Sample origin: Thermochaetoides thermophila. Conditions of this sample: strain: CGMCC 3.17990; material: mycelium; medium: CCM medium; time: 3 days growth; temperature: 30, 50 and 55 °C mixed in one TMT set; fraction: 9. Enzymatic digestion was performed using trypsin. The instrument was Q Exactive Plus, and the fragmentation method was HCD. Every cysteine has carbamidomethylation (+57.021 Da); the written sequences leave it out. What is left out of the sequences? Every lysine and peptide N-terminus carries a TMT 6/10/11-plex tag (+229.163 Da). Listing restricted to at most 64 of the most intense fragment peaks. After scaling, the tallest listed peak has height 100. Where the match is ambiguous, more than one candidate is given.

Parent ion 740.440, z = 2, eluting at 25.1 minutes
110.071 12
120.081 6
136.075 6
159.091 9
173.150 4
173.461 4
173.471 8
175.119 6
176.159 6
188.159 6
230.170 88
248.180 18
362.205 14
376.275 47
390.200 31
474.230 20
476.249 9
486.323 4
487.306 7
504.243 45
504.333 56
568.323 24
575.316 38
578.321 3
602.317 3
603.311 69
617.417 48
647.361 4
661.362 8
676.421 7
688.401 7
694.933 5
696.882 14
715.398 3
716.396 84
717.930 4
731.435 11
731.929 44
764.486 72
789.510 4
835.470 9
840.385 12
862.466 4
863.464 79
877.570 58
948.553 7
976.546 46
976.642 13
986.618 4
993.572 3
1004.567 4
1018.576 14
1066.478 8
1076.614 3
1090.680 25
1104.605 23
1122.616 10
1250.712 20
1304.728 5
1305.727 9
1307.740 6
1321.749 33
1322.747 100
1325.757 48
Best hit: CNVLFIQK, 0.99
Modified residues: only the fixed ones
Molecular formula: C62[13C]8H116N14[15N]2O16S
Backbone bonds with an ion: 7 of 7
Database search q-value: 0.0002
Protein: T-complex protein 1 subunit delta (CTHT_0054460, G0SBR0)
Taxon: Chaetomium thermophilum
Marked peaks:
376.275: y_1 +K
504.333: y_2 +Q
617.417: y_3 +I
764.486: y_4 +F
877.570: y_5 +L
976.642: y_6 +V
1090.680: y_7 +N
390.200: b_1 +C
504.243: b_2 +N
603.311: b_3 +V
716.396: b_4 +L
863.464: b_5 +F
976.546: b_6 +I
1104.605: b_7 +Q
486.323: y_2-H2O
487.306: y_2-NH3
362.205: a_1
476.249: a_2
575.316: a_3
688.401: a_4
835.470: a_5
948.553: a_6
1076.614: a_7
731.435: parent-H2O^2
731.929: parent-NH3^2
120.081: immonium F
230.170: intact tag
Another precursor seems to contribute: VLSFINDHPEPGPDPSDR (3+), giving y_1 175.119, y_4 474.230, b_4 676.421, b_5 789.510, y_8 840.385, b_7 1018.576, y_10 1066.478